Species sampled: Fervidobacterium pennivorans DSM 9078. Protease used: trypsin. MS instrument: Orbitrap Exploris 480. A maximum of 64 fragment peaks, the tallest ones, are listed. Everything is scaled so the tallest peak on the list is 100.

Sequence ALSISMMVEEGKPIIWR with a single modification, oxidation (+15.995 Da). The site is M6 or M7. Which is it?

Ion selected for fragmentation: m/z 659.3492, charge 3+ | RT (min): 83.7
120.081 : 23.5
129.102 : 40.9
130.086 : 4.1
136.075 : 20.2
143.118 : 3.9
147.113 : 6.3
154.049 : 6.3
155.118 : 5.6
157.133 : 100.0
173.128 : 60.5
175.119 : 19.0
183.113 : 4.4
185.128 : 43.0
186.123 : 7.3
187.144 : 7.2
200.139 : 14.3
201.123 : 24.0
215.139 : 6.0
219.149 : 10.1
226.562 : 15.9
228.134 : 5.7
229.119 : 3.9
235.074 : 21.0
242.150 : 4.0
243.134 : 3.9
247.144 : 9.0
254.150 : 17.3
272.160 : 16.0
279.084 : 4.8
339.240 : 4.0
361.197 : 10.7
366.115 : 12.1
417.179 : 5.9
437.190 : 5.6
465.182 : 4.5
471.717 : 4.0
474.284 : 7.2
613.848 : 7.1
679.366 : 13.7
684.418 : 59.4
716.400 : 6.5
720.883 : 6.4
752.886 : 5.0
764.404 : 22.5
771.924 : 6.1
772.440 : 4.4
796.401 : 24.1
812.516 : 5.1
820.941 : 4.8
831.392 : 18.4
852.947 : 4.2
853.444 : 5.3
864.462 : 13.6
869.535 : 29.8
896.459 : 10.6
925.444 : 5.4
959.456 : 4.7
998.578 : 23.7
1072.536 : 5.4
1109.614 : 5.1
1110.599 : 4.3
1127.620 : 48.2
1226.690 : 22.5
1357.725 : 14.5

Site = M6; peptide = ALSISM[Oxidation]MVEEGKPIIWR. y_11²⁺ at 679.366 and y_11 at 1357.725 can be matched with the modification on M6, but not with it on M7.

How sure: very high
Peak annotations: y_1 at 175.119; y_2 at 361.197; y_3 at 474.284; y_5 at 684.418; y_6 at 812.516; y_7 at 869.535; y_8 at 998.578; y_9 at 1127.620; y_10 at 1226.690; y_10²⁺ at 613.848; y_11 at 1357.725; y_11²⁺ at 679.366; y_12²⁺ at 752.886; y_13²⁺ at 796.401; y_14²⁺ at 852.947; y_15²⁺ at 896.459; b_2 at 185.128; b_3 at 272.160; y_9-H2O at 1109.614; y_9-NH3 at 1110.599; y_12-CH4SO²⁺ at 720.883; y_13-CH4SO²⁺ at 764.404; y_14-CH4SO²⁺ at 820.941; y_15-CH4SO²⁺ at 864.462; b_3-H2O at 254.150; a_2 at 157.133; int LS-CO at 173.128; int LS-H2O at 183.113; int GK at 186.123; int LS at 201.123; int VE at 229.119; int SM[Oxidation] at 235.074; int M[Oxidation]M at 279.084; int KPI at 339.240; int SM[Oxidation]M at 366.115; int SM[Oxidation]MV at 465.182; y_14²⁺ M+1 at 853.444